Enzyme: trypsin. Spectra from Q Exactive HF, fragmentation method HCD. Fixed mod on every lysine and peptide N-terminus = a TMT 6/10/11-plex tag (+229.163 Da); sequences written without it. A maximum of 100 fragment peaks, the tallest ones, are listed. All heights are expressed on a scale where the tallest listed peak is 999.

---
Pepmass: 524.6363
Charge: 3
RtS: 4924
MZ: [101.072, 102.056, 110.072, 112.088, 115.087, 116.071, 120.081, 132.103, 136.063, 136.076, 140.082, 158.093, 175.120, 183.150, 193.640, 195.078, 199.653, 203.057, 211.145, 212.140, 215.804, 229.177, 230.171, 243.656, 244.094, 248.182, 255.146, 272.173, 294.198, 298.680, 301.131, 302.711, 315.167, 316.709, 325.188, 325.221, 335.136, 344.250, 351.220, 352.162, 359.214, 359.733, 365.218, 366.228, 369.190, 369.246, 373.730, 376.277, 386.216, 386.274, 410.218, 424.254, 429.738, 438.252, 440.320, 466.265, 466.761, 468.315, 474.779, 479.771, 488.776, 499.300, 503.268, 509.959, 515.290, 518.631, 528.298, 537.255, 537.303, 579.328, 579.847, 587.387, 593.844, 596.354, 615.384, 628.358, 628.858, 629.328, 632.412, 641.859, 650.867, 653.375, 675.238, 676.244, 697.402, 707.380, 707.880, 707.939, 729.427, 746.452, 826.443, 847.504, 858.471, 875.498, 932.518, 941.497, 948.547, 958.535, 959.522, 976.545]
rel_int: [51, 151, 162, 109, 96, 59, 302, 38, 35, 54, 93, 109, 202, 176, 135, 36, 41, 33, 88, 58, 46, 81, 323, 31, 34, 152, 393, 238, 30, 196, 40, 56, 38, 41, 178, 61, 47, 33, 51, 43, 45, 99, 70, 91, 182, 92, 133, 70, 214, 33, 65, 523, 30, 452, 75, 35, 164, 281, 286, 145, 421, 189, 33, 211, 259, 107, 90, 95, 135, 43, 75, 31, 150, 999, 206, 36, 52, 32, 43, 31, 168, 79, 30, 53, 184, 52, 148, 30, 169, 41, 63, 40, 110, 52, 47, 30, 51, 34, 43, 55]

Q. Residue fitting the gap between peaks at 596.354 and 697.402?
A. Gap: 101.048 | Match: threonine (T) | Residue mass: 101.048

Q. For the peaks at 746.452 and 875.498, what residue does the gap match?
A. The interval measures 129.046 and matches glutamate (E), residue mass 129.043.

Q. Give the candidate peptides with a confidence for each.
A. {"RVFNETPINPR": 0.99}

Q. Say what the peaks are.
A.
E immonium	102.056
R-NH3 immonium	112.088
F immonium	120.081
y1-NH3	158.093
y1	175.120
int(PI-CO)	183.150
b1 2+	193.640
int(PI)	211.145
whole tag	230.171
int(NE)	244.094
y2-NH3	255.146
y2	272.173
y5 2+	298.680
b3 2+	316.709
int(PIN)	325.188
b4-NH3 2+	365.218
y3-NH3	369.190
b4 2+	373.730
y3	386.216
b1	386.274
b5-NH3 2+	429.738
b5 2+	438.252
b2-NH3	468.315
b6-H2O 2+	479.771
b6 2+	488.776
y4	499.300
parent-H2O 3+	518.631
b7-H2O 2+	528.298
b7 2+	537.303
y5-NH3	579.328
b8 2+	593.844
y5	596.354
b3-NH3	615.384
b3	632.412
b9-H2O 2+	641.859
b9 2+	650.867
y6	697.402
b4-NH3	729.427
b4	746.452
y7	826.443
a5	847.504
b5-NH3	858.471
b5	875.498
a6	948.547
b6-H2O	958.535
b6-NH3	959.522
b6	976.545

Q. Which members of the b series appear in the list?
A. b1, b3, b4, b5, b6, b7, b8 and b9.

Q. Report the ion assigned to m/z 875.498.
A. m/z 875.498 = b5; the first 5 residues (RVFNE), charge 1+.

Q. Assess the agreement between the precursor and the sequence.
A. The calculated m/z is 524.6334, so the error is +5.6 ppm.

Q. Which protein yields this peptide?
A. Coatomer subunit gamma-1 (COPG1, Q9Y678), residues 32 to 42.